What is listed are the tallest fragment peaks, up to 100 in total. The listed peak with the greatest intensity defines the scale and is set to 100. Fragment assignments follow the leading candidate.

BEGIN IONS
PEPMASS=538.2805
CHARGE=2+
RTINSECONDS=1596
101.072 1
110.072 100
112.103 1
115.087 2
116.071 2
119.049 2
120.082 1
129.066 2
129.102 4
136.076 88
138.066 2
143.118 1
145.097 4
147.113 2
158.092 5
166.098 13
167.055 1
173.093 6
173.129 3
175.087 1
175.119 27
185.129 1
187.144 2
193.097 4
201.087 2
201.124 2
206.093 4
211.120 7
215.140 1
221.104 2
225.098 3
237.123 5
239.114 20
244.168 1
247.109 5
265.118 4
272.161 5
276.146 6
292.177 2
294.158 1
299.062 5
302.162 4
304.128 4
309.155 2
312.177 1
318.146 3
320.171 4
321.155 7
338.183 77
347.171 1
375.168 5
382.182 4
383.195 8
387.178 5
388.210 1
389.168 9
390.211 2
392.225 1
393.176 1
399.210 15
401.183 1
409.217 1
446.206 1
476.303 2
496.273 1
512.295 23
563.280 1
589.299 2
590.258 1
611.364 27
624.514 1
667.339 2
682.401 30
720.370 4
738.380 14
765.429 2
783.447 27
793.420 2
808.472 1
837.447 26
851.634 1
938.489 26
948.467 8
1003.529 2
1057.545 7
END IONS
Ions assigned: 175.119 -> y1; 667.339 -> y5; 837.447 -> y7; 938.489 -> y8; 239.114 -> b2; 338.183 -> b3; 409.217 -> b4; 312.177 -> b6++; 738.380 -> b7; 158.092 -> y1-NH3; 321.155 -> y2-NH3; 221.104 -> b2-H2O; 320.171 -> b3-H2O; 720.370 -> b7-H2O; 211.120 -> a2; 173.129 -> int TV-CO; 185.129 -> int AI; 187.144 -> int IT-CO; 201.124 -> int TV; 215.140 -> int IT; 272.161 -> int TVA; 110.072 -> Imm-H; 136.076 -> Imm-Y
What it could be: {"HTVAITDYR": "very high"}
Modifications: none
Molecular formula: C47H74N14O15
Monoisotopic mass: 1074.5458 Da
Neutral mass: 1074.546 Da
Likely co-fragmented peptide: AGYTAVISHR, charge 2, m/z 537.79; its peaks: 129.066 -> b2; 393.176 -> b4; 399.210 -> y3; 512.295 -> y4; 563.280 -> b6; 611.364 -> y5; 682.401 -> y6; 783.447 -> y7; 1003.529 -> y9

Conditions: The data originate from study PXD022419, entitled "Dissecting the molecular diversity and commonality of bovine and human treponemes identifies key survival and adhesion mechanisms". The sample: organism: Treponema pedis; material: cell pellet. The proteins were cleaved with trypsin. Instrument | Q Exactive.